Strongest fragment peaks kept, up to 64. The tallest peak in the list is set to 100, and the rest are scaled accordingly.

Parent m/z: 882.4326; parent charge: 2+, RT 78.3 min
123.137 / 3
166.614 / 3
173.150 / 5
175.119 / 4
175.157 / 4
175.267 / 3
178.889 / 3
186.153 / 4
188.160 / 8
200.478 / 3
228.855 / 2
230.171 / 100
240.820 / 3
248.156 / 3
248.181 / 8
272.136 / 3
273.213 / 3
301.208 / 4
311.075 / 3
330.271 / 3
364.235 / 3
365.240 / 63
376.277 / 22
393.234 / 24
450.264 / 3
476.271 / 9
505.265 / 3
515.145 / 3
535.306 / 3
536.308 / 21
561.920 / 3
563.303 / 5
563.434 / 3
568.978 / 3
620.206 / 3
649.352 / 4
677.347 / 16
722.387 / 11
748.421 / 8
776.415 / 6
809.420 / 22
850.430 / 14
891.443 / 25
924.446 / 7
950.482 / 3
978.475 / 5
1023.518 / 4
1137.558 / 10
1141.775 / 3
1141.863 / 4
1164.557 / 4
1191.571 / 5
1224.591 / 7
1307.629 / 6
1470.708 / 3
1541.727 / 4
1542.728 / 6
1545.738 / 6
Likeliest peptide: [TMT6plex]-YM[Oxidation]SNVDSWC[Carbamidomethyl]K[TMT6plex] (confident, 99%)
PTMs: a TMT 6/10/11-plex tag on the N-terminus, oxidation on M2, carbamidomethylation on C9 and a TMT 6/10/11-plex tag on K10
Chemical formula: C71[13C]8H120N16[15N]2O23S2
Monoisotopic mass: 1762.8424 Da
Explained intensity: 73%
Backbone bonds with an ion: 9 of 9
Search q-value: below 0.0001
From protein: Triple functional domain protein (Trio, Q0KL02)
Position in protein: 457-466
Observed mass: 1762.851 Da
Matched peaks: 230.171 [cleaved tag], 365.240 [a1], 376.277 [y1], 393.234 [b1], 476.271 [b2-CH4SO], 536.308 [y2], 563.303 [b3-CH4SO], 677.347 [b4-CH4SO], 722.387 [y3], 776.415 [b5-CH4SO], 809.420 [y4], 850.430 [parent-CH4SO++], 891.443 [b6-CH4SO], 924.446 [y5], 978.475 [b7-CH4SO], 1023.518 [y6], 1137.558 [y7], 1164.557 [b8-CH4SO], 1224.591 [y8], 1307.629 [y9-CH4SO]

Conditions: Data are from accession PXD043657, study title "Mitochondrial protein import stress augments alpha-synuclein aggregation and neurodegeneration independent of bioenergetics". The sample under study is from Mus musculus. The sample: material: spinal cord, Triton X-100 insoluble fraction; extract: 0.5% Triton X-100 insoluble fraction. The enzyme used for digestion was trypsin. MS/MS acquired on Orbitrap Fusion Lumos.